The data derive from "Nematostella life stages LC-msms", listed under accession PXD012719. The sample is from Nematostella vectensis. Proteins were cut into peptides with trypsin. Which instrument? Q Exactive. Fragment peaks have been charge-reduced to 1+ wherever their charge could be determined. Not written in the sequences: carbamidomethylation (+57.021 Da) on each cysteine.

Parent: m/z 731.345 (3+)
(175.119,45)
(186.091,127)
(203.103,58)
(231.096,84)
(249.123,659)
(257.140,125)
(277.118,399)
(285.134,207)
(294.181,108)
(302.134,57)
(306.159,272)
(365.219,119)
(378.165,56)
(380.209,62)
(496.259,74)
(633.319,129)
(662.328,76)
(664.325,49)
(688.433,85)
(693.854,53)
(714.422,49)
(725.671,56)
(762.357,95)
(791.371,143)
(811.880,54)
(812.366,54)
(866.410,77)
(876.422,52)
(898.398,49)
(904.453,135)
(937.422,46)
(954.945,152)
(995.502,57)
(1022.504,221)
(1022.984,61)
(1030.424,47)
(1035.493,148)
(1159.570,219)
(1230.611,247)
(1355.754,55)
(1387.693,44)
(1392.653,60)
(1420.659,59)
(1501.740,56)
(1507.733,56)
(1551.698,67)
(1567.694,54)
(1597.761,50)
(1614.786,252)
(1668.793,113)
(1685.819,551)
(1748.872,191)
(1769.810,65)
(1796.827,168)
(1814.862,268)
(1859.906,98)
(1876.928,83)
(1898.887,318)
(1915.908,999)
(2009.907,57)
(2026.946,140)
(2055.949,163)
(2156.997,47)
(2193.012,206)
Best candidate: FETEANNGVAHFLEHMAFK [99%]
Modified residues: none
Calculated monoisotopic mass: 2191.0157 Da
Backbone bonds with an ion: 14 of 18
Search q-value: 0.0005
From protein: Mitochondrial-processing peptidase subunit beta (NEMVEDRAFT_v1g168160, A7S9Y6)
Peak annotations: int ET-CO at 203.103; int ET at 231.096; a2 at 249.123; int HF-CO at 257.140; b2 at 277.118; int HF at 285.134; y2 at 294.181; int TEA at 302.134; y3 at 365.219; b3 at 378.165; y4 at 496.259; y5 at 633.319; y12++ at 693.854; parent-NH3+++ at 725.671; y6 at 762.357; y8 at 1022.504; y18++ at 1022.984; y9 at 1159.570; y10 at 1230.611; y14-NH3 at 1597.761; y14 at 1614.786; y15-NH3 at 1668.793; y15 at 1685.819; y16 at 1814.862; y17-NH3 at 1898.887; y17 at 1915.908; y18-H2O at 2026.946